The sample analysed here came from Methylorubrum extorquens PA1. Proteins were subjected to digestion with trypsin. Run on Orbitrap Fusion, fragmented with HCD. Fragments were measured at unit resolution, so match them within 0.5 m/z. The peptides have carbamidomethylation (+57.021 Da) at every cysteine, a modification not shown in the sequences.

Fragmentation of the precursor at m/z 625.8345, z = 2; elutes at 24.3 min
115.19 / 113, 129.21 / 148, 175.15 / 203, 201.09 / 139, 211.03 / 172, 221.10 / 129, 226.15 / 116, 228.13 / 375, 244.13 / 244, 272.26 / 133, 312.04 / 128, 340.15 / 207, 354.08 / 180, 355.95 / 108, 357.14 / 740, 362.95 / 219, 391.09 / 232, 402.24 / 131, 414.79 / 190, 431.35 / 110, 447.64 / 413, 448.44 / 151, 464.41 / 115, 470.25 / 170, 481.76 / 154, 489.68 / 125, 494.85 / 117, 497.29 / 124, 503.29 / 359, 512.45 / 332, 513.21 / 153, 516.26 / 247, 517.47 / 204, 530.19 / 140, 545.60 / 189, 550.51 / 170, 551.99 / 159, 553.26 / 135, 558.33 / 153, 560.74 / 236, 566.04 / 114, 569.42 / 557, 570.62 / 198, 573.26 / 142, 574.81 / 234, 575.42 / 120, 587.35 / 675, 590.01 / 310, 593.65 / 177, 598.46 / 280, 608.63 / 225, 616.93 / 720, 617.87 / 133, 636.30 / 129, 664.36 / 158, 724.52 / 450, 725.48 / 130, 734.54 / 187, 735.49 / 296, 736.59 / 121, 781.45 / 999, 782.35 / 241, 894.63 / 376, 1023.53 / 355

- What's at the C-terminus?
  Arginine, i.e. R.

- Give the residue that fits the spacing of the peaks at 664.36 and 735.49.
  A residue mass of 71.04, that of alanine (A), matches the observed gap of 71.13.

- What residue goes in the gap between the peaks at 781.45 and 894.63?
  Spacing 113.18 -> leucine or isoleucine (L/I), residue mass 113.08.

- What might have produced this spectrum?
  LNELGHANGIGR
P(correct): 99%

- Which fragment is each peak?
  175.15 (y1); 211.03 (b2-NH3); 228.13 (b2); 340.15 (b3-NH3); 357.14 (b3); 362.95 (y7++); 402.24 (y4); 447.64 (y9++); 470.25 (b4); 512.45 (y10++); 516.26 (y5); 569.42 (y11++); 587.35 (y6); 616.93 (parent-H2O++); 664.36 (b6); 724.52 (y7); 725.48 (y7 isotope); 735.49 (b7); 736.59 (b7 isotope); 781.45 (y8); 782.35 (y8 isotope); 894.63 (y9); 1023.53 (y10)

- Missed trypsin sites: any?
  None present.

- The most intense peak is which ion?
  It is y8 at m/z 781.45: the last 8 residues (GHANGIGR), charge 1+.

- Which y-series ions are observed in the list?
  y1, y4, y5, y6, y7, y8, y9, y10 and y11.